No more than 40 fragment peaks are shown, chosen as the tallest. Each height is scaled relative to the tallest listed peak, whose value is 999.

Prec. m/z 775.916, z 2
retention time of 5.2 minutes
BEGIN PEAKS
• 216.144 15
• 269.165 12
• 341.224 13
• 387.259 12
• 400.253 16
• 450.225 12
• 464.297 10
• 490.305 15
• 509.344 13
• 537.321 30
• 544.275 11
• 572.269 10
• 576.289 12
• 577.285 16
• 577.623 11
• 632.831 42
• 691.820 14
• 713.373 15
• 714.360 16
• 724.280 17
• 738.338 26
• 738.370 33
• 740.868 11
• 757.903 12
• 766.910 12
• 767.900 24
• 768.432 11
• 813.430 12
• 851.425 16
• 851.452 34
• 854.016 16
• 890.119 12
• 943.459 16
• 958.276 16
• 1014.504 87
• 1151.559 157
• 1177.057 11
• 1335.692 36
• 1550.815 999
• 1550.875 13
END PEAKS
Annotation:
- 1550.815: precursor
- 1151.559: y9
- 1014.504: y8
- 632.831: y10++
- 1335.692: y11
- 738.370: y6
- 537.321: b5
- 851.425: y7
- 400.253: b4
- 269.165: b3-H2O
- 576.289: y9++
- 766.910: precursor-H2O++
Peptide: SKAIHYLNTGYQR
Posterior probability: 90%
PTMs: none; Theoretical neutral mass: 1549.8001 Da; Intensity explained: 78%; Backbone bonds with an ion: 6 of 12; Observed mass: 1549.817 Da; Order taken from the database: S1-K2, N8-R13

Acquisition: Proteins were digested with trypsin.